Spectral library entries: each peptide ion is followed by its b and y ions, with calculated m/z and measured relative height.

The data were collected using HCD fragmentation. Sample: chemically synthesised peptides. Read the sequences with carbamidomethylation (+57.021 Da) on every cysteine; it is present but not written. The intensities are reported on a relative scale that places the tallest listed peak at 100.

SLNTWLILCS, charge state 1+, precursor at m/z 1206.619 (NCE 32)
201.1234/30.2 <b2>
266.0805/54.7 <y2>
315.1663/32.1 <b3>
379.1646/26.4 <y3>
416.2140/100.0 <b4>
602.2933/56.6 <b5>
715.3774/71.7 <b6>
828.4614/26.4 <b7>

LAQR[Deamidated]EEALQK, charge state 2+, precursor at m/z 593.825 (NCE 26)
147.1128/29.0 <y1>
185.1284/40.0 <b2>
275.1714/25.0 <y2>
313.1870/36.0 <b3>
388.2554/19.0 <y3>
437.7351/2.0 <y7 2+>
459.2926/31.0 <y4>
470.2722/7.0 <b4>
501.7644/100.0 <y8 2+>
537.2829/34.0 <y9 2+>
588.3351/33.0 <y5>
599.3148/3.0 <b5>
717.3777/93.0 <y6>
728.3574/5.0 <b6>
799.3945/5.0 <b7>
874.4629/39.0 <y7>
912.4785/5.0 <b8>
1002.5214/21.0 <y8>
1040.5371/6.0 <b9>
1073.5586/6.0 <y9>

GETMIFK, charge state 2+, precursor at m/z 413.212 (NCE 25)
147.1128/17.0 <y1>
187.0713/37.0 <b2>
288.1190/7.0 <b3>
294.1812/36.0 <y2>
320.1804/6.0 <y5 2+>
407.2653/24.0 <y3>
538.3058/19.0 <y4>
639.3535/100.0 <y5>